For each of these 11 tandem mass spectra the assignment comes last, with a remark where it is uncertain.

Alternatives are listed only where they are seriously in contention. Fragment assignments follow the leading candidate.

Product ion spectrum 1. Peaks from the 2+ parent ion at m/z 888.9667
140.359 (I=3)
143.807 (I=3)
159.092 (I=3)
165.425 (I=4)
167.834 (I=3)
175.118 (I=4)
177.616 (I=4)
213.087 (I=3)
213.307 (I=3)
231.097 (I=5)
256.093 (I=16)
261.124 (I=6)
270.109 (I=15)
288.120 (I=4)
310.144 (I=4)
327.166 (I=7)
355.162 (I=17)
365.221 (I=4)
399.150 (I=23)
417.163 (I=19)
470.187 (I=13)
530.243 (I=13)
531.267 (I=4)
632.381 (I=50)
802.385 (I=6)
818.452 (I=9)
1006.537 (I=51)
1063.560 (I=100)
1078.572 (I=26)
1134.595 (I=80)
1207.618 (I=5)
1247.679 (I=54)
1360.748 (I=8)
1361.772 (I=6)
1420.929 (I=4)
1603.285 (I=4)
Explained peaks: [(175.12, "y1 +R"), (1006.54, "y8"), (1063.56, "y9 +G"), (1134.60, "y10 +A"), (1247.68, "y11 +L"), (288.12, "b3 +DAT"), (417.16, "b4 +E"), (530.24, "b5 +I"), (270.11, "b3-H2O"), (399.15, "b4-H2O"), (213.09, "int. TE-H2O"), (231.10, "int. TE")]
Possible peptides:
1) DATEILAGPMITFIER (90%)
From protein: Conserved oligomeric Golgi complex subunit 3 (LOC113496363, A0A7E5VSN1)
Organism: Trichoplusia ni
Observed mass: 1775.919 Da

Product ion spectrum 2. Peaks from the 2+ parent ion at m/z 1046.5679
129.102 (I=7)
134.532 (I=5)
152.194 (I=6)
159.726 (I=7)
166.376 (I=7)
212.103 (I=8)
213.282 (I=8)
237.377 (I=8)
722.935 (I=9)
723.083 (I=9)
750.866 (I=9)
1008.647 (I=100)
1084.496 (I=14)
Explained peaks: [(1008.65, "y10"), (1084.50, "b10"), (129.10, "y1-H2O"), (212.10, "int. PN")]
Possible peptides:
1) TPNVEQVNSDPPGLLITIGK (60%)
Observed mass: 2091.121 Da

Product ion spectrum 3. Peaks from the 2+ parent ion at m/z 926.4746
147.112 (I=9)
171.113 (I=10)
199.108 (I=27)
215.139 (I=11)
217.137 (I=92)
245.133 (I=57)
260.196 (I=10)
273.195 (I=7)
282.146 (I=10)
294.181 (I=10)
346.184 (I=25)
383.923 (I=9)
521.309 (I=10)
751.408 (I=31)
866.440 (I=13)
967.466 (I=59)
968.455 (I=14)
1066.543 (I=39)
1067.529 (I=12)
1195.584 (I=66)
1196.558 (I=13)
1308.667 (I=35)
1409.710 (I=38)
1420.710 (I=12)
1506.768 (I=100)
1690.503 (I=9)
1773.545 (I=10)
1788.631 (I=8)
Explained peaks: [(147.11, "y1 +K"), (260.20, "y2 +L"), (521.31, "y4 +NF"), (751.41, "y6 +TE"), (866.44, "y7 +D"), (967.47, "y8 +T"), (1066.54, "y9 +V"), (1195.58, "y10 +E"), (1308.67, "y11 +I"), (1409.71, "y12 +T"), (1506.77, "y13 +P"), (245.13, "b2 +MI"), (346.18, "b3 +T"), (217.14, "a2"), (171.11, "int. TP-CO"), (199.11, "int. TP"), (215.14, "int. IT")]
Possible peptides:
1) MITPTIEVTDTENFLK (99%)
Observed mass: 1850.935 Da

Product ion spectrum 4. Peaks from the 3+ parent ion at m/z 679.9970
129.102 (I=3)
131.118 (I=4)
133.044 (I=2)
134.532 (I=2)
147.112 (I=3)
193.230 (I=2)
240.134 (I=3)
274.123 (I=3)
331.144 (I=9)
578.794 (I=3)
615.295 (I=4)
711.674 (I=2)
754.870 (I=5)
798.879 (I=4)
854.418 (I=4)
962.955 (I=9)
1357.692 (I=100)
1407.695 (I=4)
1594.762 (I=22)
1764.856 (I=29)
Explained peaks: [(147.11, "y1 +K"), (1594.76, "y14"), (854.42, "y15²⁺ +L"), (1764.86, "y16 +G"), (962.96, "y17²⁺ +C[+57.0215]"), (274.12, "b2 +IC[+57.0215]"), (331.14, "b3 +G"), (129.10, "y1-H2O"), (133.04, "immonium C(cam)")]
Possible peptides:
1) IC[+57.0215]GLSTSTEVTRDDDLQK (90%)
From protein: Uncharacterized protein LOC113501141 (LOC113501141, A0A7E5WCT4)
Organism: Trichoplusia ni
Observed mass: 2036.969 Da

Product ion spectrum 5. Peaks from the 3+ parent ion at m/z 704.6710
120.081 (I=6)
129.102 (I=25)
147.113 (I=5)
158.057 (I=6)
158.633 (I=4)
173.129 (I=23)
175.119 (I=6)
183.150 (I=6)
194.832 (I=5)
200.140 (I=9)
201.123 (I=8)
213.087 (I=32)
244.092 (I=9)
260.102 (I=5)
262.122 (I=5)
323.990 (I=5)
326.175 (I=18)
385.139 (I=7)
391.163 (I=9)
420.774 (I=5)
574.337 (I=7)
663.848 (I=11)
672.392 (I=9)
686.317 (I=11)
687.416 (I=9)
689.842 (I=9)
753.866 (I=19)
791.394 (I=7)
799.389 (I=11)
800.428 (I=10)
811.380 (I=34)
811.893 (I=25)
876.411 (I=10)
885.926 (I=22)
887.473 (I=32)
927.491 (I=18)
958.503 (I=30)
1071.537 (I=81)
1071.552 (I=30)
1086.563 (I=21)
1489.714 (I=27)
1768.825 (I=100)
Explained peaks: [(147.11, "y1 +K"), (800.43, "y7"), (887.47, "y8 +S"), (958.50, "y9 +A"), (1086.56, "y10 +Q"), (689.84, "y12²⁺ +YE"), (753.87, "y13²⁺ +Q"), (811.38, "y14²⁺ +D"), (1768.83, "y15 +F"), (129.10, "y1-H2O"), (1489.71, "y13-NH3"), (876.41, "y15-NH3²⁺"), (213.09, "b2-H2O"), (326.18, "b3-H2O"), (173.13, "int. SI-CO"), (201.12, "int. SI"), (244.09, "int. DQ"), (391.16, "int. FDQ"), (120.08, "immonium F")]
Possible peptides:
1) [+42.0106]-TSIFDQYEQASQGSQRPK (99%)
From protein: Vacuolar protein sorting-associated protein 18 homolog (LOC113494747, A0A7E5VL19)
Organism: Trichoplusia ni
Observed mass: 2110.991 Da

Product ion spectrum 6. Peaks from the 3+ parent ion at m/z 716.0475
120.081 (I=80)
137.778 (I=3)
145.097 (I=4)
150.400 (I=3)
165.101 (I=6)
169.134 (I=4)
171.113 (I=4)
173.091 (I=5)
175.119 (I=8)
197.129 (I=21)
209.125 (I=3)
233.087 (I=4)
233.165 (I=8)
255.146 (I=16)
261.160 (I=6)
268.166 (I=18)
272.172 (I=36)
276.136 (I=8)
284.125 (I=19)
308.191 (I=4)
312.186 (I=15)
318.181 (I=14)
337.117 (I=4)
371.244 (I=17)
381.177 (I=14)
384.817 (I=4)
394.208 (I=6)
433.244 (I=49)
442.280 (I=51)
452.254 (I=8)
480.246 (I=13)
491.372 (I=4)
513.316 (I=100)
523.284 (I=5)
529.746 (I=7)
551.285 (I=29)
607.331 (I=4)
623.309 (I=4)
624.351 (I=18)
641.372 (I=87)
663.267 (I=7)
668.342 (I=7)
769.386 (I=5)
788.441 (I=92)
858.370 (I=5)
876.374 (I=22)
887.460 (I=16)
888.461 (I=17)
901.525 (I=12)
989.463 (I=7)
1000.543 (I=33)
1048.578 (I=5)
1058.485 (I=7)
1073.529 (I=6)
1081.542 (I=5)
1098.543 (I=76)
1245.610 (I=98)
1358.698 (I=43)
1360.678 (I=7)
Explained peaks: [(175.12, "y1 +R"), (272.17, "y2 +P"), (371.24, "y3 +V"), (442.28, "y4 +A"), (513.32, "y5 +A"), (641.37, "y6 +Q"), (788.44, "y7 +F"), (901.53, "y8 +L"), (1048.58, "y9 +F"), (173.09, "b2 +AT"), (668.34, "b7"), (769.39, "b8 +T"), (1098.54, "b11 +LTD"), (1245.61, "b12 +F"), (623.31, "b12²⁺"), (1358.70, "b13 +L"), (888.46, "b17²⁺"), (255.15, "y2-NH3"), (624.35, "y6-NH3"), (145.10, "a2"), (169.13, "int. VP-CO"), (171.11, "int. AV"), (197.13, "int. VP"), (233.17, "int. FL-CO"), (261.16, "int. FL"), (268.17, "int. AVP"), (276.14, "int. FQ"), (120.08, "immonium F")]
Possible peptides:
1) ATSSLAHTLTDFLFQAAVPR (99%)
Observed mass: 2145.121 Da

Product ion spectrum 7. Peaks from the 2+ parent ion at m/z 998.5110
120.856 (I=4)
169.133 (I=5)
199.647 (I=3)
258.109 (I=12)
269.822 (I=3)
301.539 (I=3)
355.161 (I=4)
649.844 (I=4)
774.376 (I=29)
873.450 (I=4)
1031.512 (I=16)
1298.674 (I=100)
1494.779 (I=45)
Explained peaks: [(774.38, "y7"), (873.45, "y8 +V"), (1031.51, "y10 +SA"), (1298.67, "y13 +PGI"), (649.84, "y13²⁺"), (1494.78, "y15 +PV"), (258.11, "int. QE"), (355.16, "int. QEP")]
Possible peptides:
1) LMQEPVPGISAVPSETNAR (90%)
From protein: SFRICE_005406 (LOC118275175, A0A2H1W6K4)
Organism: Spodoptera frugiperda
Observed mass: 1995.007 Da

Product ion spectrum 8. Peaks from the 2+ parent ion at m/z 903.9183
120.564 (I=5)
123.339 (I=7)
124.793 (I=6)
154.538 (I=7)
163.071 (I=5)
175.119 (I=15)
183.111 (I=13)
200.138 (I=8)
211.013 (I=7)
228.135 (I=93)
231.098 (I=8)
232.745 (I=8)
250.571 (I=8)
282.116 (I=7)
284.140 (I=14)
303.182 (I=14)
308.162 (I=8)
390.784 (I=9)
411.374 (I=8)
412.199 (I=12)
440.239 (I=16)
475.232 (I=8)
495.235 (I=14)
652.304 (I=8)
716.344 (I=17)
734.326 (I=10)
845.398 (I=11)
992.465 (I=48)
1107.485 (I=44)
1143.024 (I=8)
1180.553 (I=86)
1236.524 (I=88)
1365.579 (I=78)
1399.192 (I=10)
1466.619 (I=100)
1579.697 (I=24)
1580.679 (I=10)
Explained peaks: [(175.12, "y1 +R"), (303.18, "y2 +Q"), (440.24, "y3 +H"), (716.34, "y5 +FE"), (845.40, "y6 +E"), (992.47, "y7 +F"), (1107.49, "y8 +D"), (1236.52, "y9 +E"), (1365.58, "y10 +E"), (1466.62, "y11 +T"), (1579.70, "y12 +L"), (228.14, "b2 +LN"), (200.14, "a2"), (231.10, "int. TE")]
Possible peptides:
1) LNLTEEDFEFEHQR (99%)
Observed mass: 1805.822 Da

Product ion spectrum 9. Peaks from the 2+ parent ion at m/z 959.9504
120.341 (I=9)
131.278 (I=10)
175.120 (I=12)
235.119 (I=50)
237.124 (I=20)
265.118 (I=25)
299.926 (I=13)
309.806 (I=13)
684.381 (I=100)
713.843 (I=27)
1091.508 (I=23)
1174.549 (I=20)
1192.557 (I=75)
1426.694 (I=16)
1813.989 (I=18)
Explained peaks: [(175.12, "y1 +R"), (684.38, "y6"), (1091.51, "y9 +YED"), (1192.56, "y10 +T"), (1426.69, "y12 +PH"), (713.84, "y12²⁺"), (265.12, "b2 +TY"), (1174.55, "y10-H2O"), (237.12, "a2"), (235.12, "int. PH")]
Possible peptides:
1) TYIDPHTYEDPNQAVR (90%)
Observed mass: 1917.886 Da

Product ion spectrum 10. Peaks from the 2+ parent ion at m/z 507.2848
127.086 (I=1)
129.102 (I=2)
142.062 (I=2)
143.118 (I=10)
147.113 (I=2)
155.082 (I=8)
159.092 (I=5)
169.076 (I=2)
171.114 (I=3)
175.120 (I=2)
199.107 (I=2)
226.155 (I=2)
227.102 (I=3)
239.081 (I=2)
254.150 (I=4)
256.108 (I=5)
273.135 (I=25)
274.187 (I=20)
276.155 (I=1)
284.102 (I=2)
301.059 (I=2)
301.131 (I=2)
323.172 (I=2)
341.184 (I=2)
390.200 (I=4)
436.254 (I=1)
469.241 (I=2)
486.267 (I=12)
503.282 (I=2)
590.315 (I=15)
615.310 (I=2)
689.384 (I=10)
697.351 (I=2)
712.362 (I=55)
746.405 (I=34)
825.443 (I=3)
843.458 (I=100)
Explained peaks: [(147.11, "y1 +K"), (276.16, "y2 +E"), (390.20, "y3 +N"), (503.28, "y4 +I"), (590.32, "y5 +S"), (689.38, "y6 +V"), (746.41, "y7 +G"), (843.46, "y8 +P"), (171.11, "b2 +GL"), (129.10, "y1-H2O"), (825.44, "y8-H2O"), (143.12, "a2"), (127.09, "int. PG-CO"), (155.08, "int. PG"), (254.15, "int. PGV"), (341.18, "int. PGVS")]
Possible peptides:
1) GLPGVSINEK (99%)
Observed mass: 1012.555 Da

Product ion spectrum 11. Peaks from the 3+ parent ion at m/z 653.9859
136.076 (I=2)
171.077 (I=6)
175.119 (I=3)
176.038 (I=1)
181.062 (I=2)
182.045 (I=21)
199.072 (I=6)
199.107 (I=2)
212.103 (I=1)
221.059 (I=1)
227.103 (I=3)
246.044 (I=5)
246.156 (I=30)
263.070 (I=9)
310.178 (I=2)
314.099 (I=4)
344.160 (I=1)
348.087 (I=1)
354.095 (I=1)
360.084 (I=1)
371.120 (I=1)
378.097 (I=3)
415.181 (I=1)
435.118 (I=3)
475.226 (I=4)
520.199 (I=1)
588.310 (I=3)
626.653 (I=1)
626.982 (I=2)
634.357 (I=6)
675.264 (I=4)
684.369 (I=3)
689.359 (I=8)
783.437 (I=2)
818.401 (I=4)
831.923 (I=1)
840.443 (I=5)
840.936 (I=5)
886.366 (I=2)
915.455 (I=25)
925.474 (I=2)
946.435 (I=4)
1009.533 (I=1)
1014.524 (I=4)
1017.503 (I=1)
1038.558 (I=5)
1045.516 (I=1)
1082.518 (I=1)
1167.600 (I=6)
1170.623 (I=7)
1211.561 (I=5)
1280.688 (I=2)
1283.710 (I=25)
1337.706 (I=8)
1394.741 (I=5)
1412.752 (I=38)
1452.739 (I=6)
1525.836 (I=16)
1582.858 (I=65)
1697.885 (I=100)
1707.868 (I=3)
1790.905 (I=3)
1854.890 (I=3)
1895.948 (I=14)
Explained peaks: [(175.12, "y1 +R"), (246.16, "y2 +A"), (475.23, "y4 +ND"), (588.31, "y5 +I"), (689.36, "y6 +T"), (818.40, "y7 +E"), (915.46, "y8 +P"), (1014.52, "y9 +V"), (1170.62, "y10 +R"), (1283.71, "y11 +I"), (1412.75, "y12 +E"), (1525.84, "y13 +L"), (1582.86, "y14 +G"), (1697.89, "y15 +D"), (263.07, "b2 +DM[+15.9949]"), (378.10, "b3 +D"), (435.12, "b4 +G"), (946.44, "b8"), (344.16, "y3-NH3"), (1394.74, "y12-H2O"), (840.44, "y15-H2O²⁺"), (840.94, "y15-NH3²⁺"), (199.07, "b2-CH4SO"), (314.10, "b3-CH4SO"), (360.08, "b3-H2O"), (371.12, "b4-CH4SO"), (199.11, "int. PE-CO"), (227.10, "int. PE"), (415.18, "int. DGLE")]
Possible peptides:
1) DM[+15.9949]DGLEIRVPETINDAR (99%)
From protein: Adrenodoxin-like (LOC113492249, A0A7E5VAX6)
Organism: Trichoplusia ni
Observed mass: 1958.936 Da

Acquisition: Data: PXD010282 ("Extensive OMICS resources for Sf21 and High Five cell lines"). Species in the dataset: Spodoptera frugiperda and Trichoplusia ni. The protease used was trypsin. The peak lists were processed by MaxQuant, which moves fragments of known charge to their 1+ m/z.